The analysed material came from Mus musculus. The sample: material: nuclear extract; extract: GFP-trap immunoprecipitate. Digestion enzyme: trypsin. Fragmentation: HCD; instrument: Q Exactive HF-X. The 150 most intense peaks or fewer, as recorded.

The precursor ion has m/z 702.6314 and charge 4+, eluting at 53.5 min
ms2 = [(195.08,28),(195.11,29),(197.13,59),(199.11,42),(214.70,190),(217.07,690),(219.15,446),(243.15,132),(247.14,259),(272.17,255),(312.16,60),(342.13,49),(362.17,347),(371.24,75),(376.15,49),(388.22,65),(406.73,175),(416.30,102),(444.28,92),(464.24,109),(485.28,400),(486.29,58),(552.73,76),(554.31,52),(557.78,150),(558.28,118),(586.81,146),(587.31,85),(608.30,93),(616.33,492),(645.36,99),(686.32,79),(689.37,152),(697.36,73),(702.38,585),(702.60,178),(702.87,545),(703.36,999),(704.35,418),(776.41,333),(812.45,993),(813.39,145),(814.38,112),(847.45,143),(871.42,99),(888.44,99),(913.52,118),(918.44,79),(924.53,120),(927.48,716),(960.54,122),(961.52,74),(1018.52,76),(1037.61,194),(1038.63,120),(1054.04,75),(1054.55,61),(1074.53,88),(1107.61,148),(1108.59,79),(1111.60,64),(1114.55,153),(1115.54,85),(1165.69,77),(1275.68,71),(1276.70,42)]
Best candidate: AVEQIRNILKQGIETPEDQNDLRK
ID confidence: probable, 90%
Not ruled out: none in contention
Calculated mass: 2806.4937 Da
Precursor mass error: +1.0 ppm
Intensity explained: 11%
Bond coverage: 7 of 23
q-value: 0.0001
Organism: Mus musculus
Precursor neutral mass: 2806.496 Da
Order taken from the database: A1-I8, K10-E14, P16-E17, D18-Q19, N20-D21, L22-K24
Peak identities: 1037.61 = b9, 1114.55 = y9, 557.78 = y9(2+), 813.39 = y14-17(2+), 960.54 = b17(2+), 924.53 = b8, 558.28 = y9(2+) M+1, 416.30 = y3, 871.42 = y7-17, 645.36 = y5, 608.30 = y10(2+)